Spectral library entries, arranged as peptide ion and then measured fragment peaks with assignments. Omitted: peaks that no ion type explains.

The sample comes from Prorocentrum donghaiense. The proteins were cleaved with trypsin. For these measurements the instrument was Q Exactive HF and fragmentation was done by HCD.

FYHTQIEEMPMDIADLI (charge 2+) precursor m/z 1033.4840
102.06 = 3 "Imm-E", 104.05 = 8 "Imm-M", 110.07 = 9 "Imm-H", 120.08 = 7 "Imm-F", 132.10 = 3 "y1",
136.08 = 4 "Imm-Y", 245.19 = 12 "y2", 300.15 = 16 "internal DIA", 344.13 = 100 "internal PMD", 372.18 = 2 "internal IEE",
413.24 = 3 "y4-H2O", 415.18 = 7 "internal DIAD", 448.20 = 10 "b3", 457.21 = 12 "internal PMDI", 475.17 = 9 "internal MPMD",
531.23 = 2 "b4-H2O", 549.24 = 6 "b4", 643.27 = 28 "internal PMDIAD", 659.29 = 5 "b5-H2O", 677.30 = 14 "b5",
790.39 = 14 "b6", 887.44 = 4 "y8", 919.43 = 10 "b7", 1020.47 = 3 "a8", 1030.45 = 4 "b8-H2O",
1048.47 = 33 "b8", 1151.51 = 6 "a9", 1161.51 = 7 "b9-H2O", 1162.50 = 5 "b9-NH3", 1179.51 = 42 "b9",
1407.61 = 3 "b11", 1522.63 = 7 "b12"
Assignment confidence: 99%

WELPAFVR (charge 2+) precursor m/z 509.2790
102.06 = 27 "Imm-E", 120.08 = 46 "Imm-F", 159.09 = 49 "Imm-W", 175.12 = 31 "y1", 288.13 = 24 "a2",
316.13 = 47 "b2", 316.17 = 8 "internal PAF", 492.30 = 8 "y4", 589.35 = 100 "y5", 702.43 = 43 "y6",
813.46 = 6 "y7-H2O", 831.47 = 24 "y7"
Assignment confidence: 98%

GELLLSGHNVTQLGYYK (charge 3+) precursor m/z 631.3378
101.07 = 17 "Imm-Q", 102.06 = 17 "Imm-E", 110.07 = 62 "Imm-H", 129.10 = 82 "y1-H2O", 130.09 = 41 "y1-NH3",
136.08 = 95 "Imm-Y", 147.11 = 62 "y1", 159.08 = 59 "a2", 171.11 = 5 "internal LG", 187.07 = 100 "b2",
195.09 = 9 "internal GH", 199.18 = 52 "internal LL-CO", 201.12 = 7 "internal LS", 227.17 = 34 "internal LL", 272.16 = 8 "a3",
292.17 = 6 "y2-H2O", 300.15 = 69 "b3", 310.18 = 43 "y2", 385.24 = 9 "a4", 396.16 = 6 "internal SGHN",
413.24 = 6 "b4", 473.23 = 7 "y3", 530.26 = 29 "y4", 643.35 = 10 "y5", 771.39 = 8 "y6",
807.43 = 6 "b8", 872.45 = 27 "y7", 971.51 = 8 "y8", 1085.55 = 25 "y9"
Assignment confidence: 99%